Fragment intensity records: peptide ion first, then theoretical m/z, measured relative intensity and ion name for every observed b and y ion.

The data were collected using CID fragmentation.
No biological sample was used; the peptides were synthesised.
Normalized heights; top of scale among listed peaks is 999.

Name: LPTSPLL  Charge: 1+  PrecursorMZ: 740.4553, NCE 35
211.144 80 b2
245.186 70 y2
312.192 50 b3
342.239 899 y3
399.224 729 b4
429.271 370 y4
496.277 200 b5
530.318 50 y5
609.361 999 b6
627.371 779 y6

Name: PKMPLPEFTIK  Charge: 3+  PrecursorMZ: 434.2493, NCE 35
147.113 30 y1
226.155 30 b2
227.628 20 b4++
254.660 10 y4++
260.197 50 y2
284.170 280 b5++
319.181 100 y5++
332.696 40 b6++
357.195 30 b3
361.245 20 y3
367.708 999 y6++
397.217 90 b7++
424.250 20 y7++
454.248 30 b4
470.752 170 b8++
472.776 10 y8++
508.313 90 y4
521.276 30 b9++
538.296 50 y9++
567.332 300 b5
577.818 60 b10++
602.344 30 y10++
637.356 80 y5
734.408 699 y6

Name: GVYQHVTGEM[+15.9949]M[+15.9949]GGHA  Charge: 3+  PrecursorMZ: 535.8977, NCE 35
318.117 50 y6++
341.157 40 y4
382.639 10 y7++
393.201 40 b7++
411.149 50 y8++
421.711 20 b8++
448.219 10 b4
461.673 40 y9++
486.233 60 b9++
488.192 60 y5
511.208 20 y10++
559.750 40 b10++
579.737 70 y11++
585.278 10 b5
633.268 30 b11++
635.228 100 y6
643.766 80 y12++
684.346 40 b6
690.290 20 b13++
725.298 999 y13++
758.819 60 b14++
785.394 50 b7
821.292 40 y8
971.458 20 b9

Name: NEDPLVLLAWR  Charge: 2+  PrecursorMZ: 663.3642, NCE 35
244.093 261 b2
329.705 87 y5++
359.120 304 b3
361.198 261 y2
432.235 478 y3
435.782 87 y7++
456.173 87 b4
484.308 130 y8++
541.821 434 y9++
545.319 434 y4
569.257 174 b5
606.343 217 y10++
658.404 391 y5
668.325 87 b6
757.472 217 y6
781.409 304 b7
870.556 130 y7
894.493 348 b8
965.530 217 b9
967.609 999 y8
1082.636 521 y9
1151.609 87 b10